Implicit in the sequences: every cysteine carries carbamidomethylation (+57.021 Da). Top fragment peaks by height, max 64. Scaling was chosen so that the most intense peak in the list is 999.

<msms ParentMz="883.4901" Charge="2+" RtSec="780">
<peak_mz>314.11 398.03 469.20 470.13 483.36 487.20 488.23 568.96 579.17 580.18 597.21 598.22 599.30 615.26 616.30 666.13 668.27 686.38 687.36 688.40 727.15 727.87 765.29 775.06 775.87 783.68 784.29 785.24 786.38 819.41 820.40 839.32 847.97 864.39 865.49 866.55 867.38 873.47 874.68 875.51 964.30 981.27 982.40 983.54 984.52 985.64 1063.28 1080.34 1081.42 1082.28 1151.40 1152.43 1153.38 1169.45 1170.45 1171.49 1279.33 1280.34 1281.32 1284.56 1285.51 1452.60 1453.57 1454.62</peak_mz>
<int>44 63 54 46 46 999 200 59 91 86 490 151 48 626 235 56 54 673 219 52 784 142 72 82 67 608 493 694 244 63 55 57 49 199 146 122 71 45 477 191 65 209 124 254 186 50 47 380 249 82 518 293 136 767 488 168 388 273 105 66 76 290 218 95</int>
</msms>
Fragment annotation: 487.20 = y4, 727.15 = y13^2+, 1169.45 = y10, 785.24 = y7, 686.38 = y6, 615.26 = y5, 783.68 = y14^2+, 1151.40 = b11, 597.21 = b6, 1170.45 = y10 isotope, 874.68 = precursor-H2O^2+, 1279.33 = b12, 1080.34 = b10, 1152.43 = b11 isotope, 1452.60 = y13, 1280.34 = b12 isotope, 983.54 = y9, 1081.42 = b10 isotope, 786.38 = y7 isotope, 616.30 = y5 isotope, 687.36 = y6 isotope, 1453.57 = y13 isotope, 981.27 = b9, 488.23 = y4 isotope, 864.39 = b8-H2O, 984.52 = y9 isotope, 598.22 = b6 isotope, 982.40 = b9 isotope, 579.17 = b6-H2O, 765.29 = b7-H2O, 1284.56 = y11, 964.30 = b9-NH3, 568.96 = a6, 668.27 = y6-H2O, 469.20 = y4-H2O, 847.97 = y15^2+, 1063.28 = b10-NH3, 314.11 = b3
Suggested sequence: AKNPADWVVVAKPQSR - 0.99
Modified residues: none
Elemental formula: C79H128N24O22
Matched intensity: 82%
Bonds covered: 10 of 15
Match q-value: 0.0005
Neutral mass: 1764.966 Da

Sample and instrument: The peptides come from proteins digested with trypsin. Acquisition was done on LTQ Orbitrap. Fragment tolerance: 0.5 m/z.